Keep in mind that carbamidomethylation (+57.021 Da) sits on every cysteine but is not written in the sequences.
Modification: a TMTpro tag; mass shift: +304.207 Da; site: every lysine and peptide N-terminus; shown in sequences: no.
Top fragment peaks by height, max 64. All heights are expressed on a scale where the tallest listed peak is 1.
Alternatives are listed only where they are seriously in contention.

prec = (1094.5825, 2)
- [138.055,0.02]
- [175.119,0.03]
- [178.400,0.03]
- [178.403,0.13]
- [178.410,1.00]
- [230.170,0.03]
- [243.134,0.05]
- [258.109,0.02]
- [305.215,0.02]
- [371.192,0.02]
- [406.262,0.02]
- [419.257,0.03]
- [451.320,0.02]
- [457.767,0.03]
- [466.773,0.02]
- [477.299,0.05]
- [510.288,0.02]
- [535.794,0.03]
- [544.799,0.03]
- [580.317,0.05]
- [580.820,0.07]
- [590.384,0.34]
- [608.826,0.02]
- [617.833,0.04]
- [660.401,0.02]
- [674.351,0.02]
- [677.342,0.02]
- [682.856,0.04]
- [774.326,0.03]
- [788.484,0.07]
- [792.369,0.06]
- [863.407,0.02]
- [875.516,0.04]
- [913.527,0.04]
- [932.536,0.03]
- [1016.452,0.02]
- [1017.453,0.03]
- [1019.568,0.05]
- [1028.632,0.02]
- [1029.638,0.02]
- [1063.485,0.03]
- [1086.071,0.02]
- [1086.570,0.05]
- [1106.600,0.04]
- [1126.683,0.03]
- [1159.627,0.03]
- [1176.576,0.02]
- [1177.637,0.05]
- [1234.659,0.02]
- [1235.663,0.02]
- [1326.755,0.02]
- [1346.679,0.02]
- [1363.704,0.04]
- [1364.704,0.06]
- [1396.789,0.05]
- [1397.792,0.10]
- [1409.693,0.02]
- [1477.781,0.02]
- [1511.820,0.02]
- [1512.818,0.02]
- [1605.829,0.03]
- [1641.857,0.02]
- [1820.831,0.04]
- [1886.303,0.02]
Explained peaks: 175.119 y1, 913.527 y9, 1396.789 y14, 1511.820 y15, 419.257 b1, 677.342 b3, 792.369 b4, 863.407 b5, 1063.485 b7, 1176.576 b8, 1346.679 b10, 1086.071 prec-17^2+, 305.215 whole tag, 1086.570 prec-17^2+ 13C, 1512.818 y15 13C
Peptide call: NEEDAAELVALAQAVNAR 90%
Modifications: only the fixed ones
Chemical formula: C86[13C]7H155N25[15N]2O33
Error: +2.2 ppm
Cleavages seen: 9 of 17
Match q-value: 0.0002
Protein match: Ubiquitin-like modifier-activating enzyme 1 (UBA1, P22314)

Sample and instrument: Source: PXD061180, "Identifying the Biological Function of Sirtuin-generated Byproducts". In terms of species, the sample is from Homo sapiens. The sample: strain: HCT116; material: cell lysate; extract: soluble fraction after 48-58 °C heat gradient; multiplexed treatments: water control, O-acetyl-ADP-ribose, ADP-ribose, nicotinamide, NAD, AMP (1 mM each). Protease used: trypsin. Note that the data were acquired on Orbitrap Fusion Lumos with HCD fragmentation.